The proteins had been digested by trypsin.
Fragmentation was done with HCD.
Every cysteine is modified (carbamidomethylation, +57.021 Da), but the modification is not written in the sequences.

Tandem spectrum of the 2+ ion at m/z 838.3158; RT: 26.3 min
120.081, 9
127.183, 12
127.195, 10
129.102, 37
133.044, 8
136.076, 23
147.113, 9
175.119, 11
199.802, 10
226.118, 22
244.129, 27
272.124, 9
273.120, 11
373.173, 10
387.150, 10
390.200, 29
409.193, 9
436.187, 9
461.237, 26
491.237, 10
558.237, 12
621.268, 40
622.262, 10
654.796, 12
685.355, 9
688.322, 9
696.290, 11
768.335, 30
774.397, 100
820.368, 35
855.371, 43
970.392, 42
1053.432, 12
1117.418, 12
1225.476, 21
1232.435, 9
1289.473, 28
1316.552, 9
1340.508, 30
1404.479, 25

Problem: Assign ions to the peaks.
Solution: 120.08 is Imm-F, 129.10 is y1-18, 133.04 is Imm-C(cam), 147.11 is y1, 244.13 is a3, 272.12 is b3, 373.17 is y3-17, 387.15 is b4, 390.20 is y3, 461.24 is y4, 621.27 is y5, 768.34 is y6, 855.37 is y7, 970.39 is y8, 1053.43 is y9-64, 1117.42 is y9, 1225.48 is y11-64, 1232.44 is y10, 1289.47 is y11, 1340.51 is y12-64, 1404.48 is y12

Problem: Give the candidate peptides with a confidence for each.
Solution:
#1 N(deam)GVDGDM(ox)DSFCANEK (firm, 98%)